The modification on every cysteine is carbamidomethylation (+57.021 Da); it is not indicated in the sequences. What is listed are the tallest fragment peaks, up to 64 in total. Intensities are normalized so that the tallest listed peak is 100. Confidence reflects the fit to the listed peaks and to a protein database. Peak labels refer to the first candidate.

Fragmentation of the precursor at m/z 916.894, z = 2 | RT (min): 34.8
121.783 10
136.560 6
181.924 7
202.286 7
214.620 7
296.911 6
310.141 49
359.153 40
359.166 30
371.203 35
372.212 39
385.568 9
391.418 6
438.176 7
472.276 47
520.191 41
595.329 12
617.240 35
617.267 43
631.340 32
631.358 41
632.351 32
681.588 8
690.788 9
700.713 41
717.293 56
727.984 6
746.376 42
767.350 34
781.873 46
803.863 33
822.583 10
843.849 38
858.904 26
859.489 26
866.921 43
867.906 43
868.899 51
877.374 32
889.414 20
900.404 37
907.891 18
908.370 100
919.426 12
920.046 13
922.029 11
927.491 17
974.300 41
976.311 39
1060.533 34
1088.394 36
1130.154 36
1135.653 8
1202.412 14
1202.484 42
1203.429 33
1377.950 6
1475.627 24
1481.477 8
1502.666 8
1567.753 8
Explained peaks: 359.153 (b3), 371.203 (y3), 617.240 (b5), 631.358 (y5), 746.376 (y6), 843.849 (b13 2+), 867.906 (p-H3PO4 2+), 907.891 (p-H2O 2+), 908.370 (p-NH3 2+), 974.300 (b7), 1202.412 (b9)
Suggested sequence: KDDEENY(ph)LDLFSHK
Match probability: 0.99
Formula: C77H114N19O31P | Monoisotopic mass: 1831.7666 Da | Bond coverage: 7 of 13 | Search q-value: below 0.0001 | Source protein: KH domain-containing, RNA-binding, signal transduction-associated protein 1 (KHDRBS1, Q07666) | Residues: 139-152 | Species: Homo sapiens | Precursor neutral mass: 1831.773 Da

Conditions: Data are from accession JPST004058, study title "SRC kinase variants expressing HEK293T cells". Origin (species): Homo sapiens. Sample details: strain: HEK293T; material: cell lysate; extract: TiO2 phosphopeptide enrichment. The protease here was trypsin.